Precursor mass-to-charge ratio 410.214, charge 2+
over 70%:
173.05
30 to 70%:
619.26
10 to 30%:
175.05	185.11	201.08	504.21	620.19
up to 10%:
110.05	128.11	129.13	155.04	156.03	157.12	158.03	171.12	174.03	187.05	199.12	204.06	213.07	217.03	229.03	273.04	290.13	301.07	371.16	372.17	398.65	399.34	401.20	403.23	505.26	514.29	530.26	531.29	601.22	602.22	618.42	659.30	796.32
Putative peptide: SLDTLDR
Reliability: confident
PTMs: none
Intensity explained: 71%
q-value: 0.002
Observed mass: 818.413 Da
Identified fragments: 175.05 (y(1) +R), 290.13 (y(2) +D), 403.23 (y(3) +L), 504.21 (y(4) +T), 619.26 (y(5) +D), 201.08 (b(2) +SL), 530.26 (b(5) +DTL), 157.12 (y(1)-H2O), 273.04 (y(2)-NH3), 601.22 (y(5)-H2O), 173.05 (a(2)), 401.20 (parent-H2O^2+), 505.26 (y(4) 13C), 620.19 (y(5) 13C)

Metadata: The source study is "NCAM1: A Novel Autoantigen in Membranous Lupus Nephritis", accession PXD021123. Sample organism: Homo sapiens. Experimental condition: material: frozen kidney biopsy tissue; extract: IgG co-immunoprecipitation (protein G beads). The proteins underwent trypsin digestion. Run on Orbitrap Fusion Lumos. Fragment masses are of low resolution, good to about 0.5 m/z.